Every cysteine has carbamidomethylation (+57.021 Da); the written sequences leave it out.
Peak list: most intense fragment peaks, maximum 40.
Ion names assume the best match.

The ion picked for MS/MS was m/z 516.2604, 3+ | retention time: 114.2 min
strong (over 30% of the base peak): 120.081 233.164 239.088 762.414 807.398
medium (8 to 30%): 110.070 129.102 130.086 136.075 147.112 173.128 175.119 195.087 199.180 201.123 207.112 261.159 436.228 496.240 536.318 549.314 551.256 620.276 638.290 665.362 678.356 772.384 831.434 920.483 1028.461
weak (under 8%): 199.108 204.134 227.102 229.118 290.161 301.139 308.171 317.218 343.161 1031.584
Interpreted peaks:
| m/z | ion |
|---|---|
| 110.070 | H immonium |
| 120.081 | F immonium |
| 175.119 | y1+ |
| 195.087 | b2+ |
| 199.108 | int. PE-CO |
| 227.102 | int. PE |
| 233.164 | int. FL-CO |
| 261.159 | int. FL |
| 290.161 | b3-H2O+ |
| 308.171 | b3+ |
| 436.228 | b4+ |
| 536.318 | y4+ |
| 551.256 | b5+ |
| 620.276 | b6-H2O+ |
| 638.290 | b6+ |
| 665.362 | y5+ |
| 762.414 | y6+ |
Matches:
- HGLQDSFPETFLR (confidence 99%)
Chemical formula: C70H103N19O21
Theoretical neutral mass: 1545.7576 Da
Error: +1.1 ppm
Cleavages seen: 9 of 12
Measured neutral mass: 1545.759 Da
Order taken from the database: H1-G2, T10-L12

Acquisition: The sample originates from Schistosoma mansoni. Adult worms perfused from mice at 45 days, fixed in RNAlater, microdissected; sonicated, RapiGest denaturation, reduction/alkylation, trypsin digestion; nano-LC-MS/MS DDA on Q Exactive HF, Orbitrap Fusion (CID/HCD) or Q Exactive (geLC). The sample: material: male posterior third (back end); time: adult, 45 days after mouse infection; sex: male. The protease used was trypsin.